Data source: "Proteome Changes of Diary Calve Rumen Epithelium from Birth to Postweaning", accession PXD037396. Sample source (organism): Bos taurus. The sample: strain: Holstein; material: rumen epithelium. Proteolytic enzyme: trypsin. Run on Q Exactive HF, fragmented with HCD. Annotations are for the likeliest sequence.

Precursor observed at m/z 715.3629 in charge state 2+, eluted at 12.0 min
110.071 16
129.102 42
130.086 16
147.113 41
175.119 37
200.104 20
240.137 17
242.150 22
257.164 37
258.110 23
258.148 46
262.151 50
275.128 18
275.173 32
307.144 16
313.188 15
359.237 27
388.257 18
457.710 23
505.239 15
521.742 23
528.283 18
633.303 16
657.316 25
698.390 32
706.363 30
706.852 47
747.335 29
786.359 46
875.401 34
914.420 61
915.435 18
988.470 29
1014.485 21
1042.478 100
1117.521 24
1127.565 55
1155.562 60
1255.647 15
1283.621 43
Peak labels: 147.113 (y1), 275.173 (y2), 388.257 (y3), 528.283 (b4), 657.316 (b5), 786.359 (b6), 914.420 (b7), 457.710 (b7^2+), 1042.478 (b8), 521.742 (b8^2+), 1155.562 (b9), 1283.621 (b10), 129.102 (y1-H2O), 130.086 (y1-NH3), 258.148 (y2-NH3), 1014.485 (y8-NH3), 1127.565 (y9-NH3), 633.303 (b10-H2O^2+), 706.363 (p-H2O^2+), 706.852 (p-NH3^2+), 242.150 (int. QL), 258.110 (int. EQ)
Putative peptide: ERLEEEQQLQK (high, 95%)
Mods: none; Chemical formula: C59H100N18O23; Cleavages seen: 7 of 10